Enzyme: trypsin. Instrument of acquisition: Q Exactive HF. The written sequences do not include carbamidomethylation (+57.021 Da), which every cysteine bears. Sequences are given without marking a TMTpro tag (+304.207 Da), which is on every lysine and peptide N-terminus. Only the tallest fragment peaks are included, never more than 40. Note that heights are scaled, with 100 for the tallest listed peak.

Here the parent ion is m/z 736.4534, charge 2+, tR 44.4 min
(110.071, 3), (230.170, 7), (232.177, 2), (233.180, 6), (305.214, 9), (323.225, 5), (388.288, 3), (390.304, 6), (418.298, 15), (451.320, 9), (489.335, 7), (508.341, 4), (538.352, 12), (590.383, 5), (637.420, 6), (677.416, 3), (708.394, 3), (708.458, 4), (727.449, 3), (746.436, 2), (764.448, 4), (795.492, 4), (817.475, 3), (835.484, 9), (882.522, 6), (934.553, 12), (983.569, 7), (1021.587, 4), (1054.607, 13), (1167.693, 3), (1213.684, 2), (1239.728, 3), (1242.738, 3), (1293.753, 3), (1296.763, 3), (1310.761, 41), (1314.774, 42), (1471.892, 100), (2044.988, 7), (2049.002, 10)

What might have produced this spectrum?
IATSSAVSK 99%

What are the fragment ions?
1471.892: precursor | 418.298: b_1 | 1054.607: y_8 | 538.352: y_2 | 934.553: b_7 | 451.320: y_1 | 835.484: b_6 | 305.214: tag ion | 489.335: b_2 | 983.569: y_7 | 390.304: a_1 | 637.420: y_3 | 882.522: y_6 | 590.383: b_3 | 795.492: y_5 | 764.448: b_5 | 1021.587: b_8 | 708.458: y_4 | 677.416: b_4 | 817.475: b_6-H2O | 727.449: precursor-H2O++ | 746.436: b_5-H2O